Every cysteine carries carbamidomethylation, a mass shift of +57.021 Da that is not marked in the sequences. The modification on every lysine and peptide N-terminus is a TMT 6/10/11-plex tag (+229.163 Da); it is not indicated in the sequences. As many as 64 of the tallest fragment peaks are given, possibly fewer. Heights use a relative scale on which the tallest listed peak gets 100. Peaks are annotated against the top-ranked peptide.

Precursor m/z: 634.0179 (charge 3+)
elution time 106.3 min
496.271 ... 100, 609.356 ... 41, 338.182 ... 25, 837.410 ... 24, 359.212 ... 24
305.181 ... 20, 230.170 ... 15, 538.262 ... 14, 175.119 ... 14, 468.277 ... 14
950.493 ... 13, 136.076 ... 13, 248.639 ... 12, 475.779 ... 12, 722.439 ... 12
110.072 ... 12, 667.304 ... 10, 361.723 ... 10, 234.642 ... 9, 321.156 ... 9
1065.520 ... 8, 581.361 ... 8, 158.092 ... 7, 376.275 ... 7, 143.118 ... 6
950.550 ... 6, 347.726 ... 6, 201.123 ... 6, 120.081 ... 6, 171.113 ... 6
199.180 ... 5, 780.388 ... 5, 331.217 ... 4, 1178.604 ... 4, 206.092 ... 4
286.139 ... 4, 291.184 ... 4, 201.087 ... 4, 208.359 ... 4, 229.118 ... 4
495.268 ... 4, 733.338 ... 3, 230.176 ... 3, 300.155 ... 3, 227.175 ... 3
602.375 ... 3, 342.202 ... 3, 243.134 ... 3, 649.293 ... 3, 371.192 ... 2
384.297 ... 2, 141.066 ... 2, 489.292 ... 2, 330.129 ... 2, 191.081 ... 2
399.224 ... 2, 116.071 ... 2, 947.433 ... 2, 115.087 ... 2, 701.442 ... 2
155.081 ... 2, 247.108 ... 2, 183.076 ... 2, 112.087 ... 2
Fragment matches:
175.12	y1 +R
338.18	y2 +Y
538.26	y4 +AE
667.30	y5 +E
780.39	y6 +L
837.41	y7 +G
950.49	y8 +L
1065.52	y9 +D
1178.60	y10 +L
359.21	b1 +E
496.27	b2 +H
248.64	b2(2+)
609.36	b3 +L
305.18	b3(2+)
722.44	b4 +L
361.72	b4(2+)
950.55	b6 +LD
475.78	b6(2+)
158.09	y1-NH3
321.16	y2-NH3
649.29	y5-H2O
331.22	a1
468.28	a2
581.36	a3
143.12	internal-LG-CO
171.11	internal-LG
183.08	internal-EA-H2O
199.18	internal-LL-CO
201.09	internal-EA
201.12	internal-LD-CO
227.18	internal-LL
229.12	internal-LD
243.13	internal-LE
286.14	internal-DLG
300.16	internal-GLE
330.13	internal-EAE
342.20	internal-LLD
371.19	internal-GLEA
399.22	internal-LDLG
110.07	Imm-H
112.09	Imm-R-NH3
136.08	Imm-Y
230.17	tag ion
Best candidate: EHLLLDLGLEAEYR
Est. probability: 99%
Mods: only the fixed ones
Theoretical neutral mass: 1899.0305 Da
Precursor mass error: +0.7 ppm
Share of listed intensity explained: 87%
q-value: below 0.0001
Species: Homo sapiens
Order not shown by the fragments: A11-E12

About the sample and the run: Origin (species): Homo sapiens. Recorded for this sample: run type: fraction series; material: cells; fraction: 3. The proteins had been digested by trypsin. Spectra were recorded on Q Exactive HF using HCD fragmentation.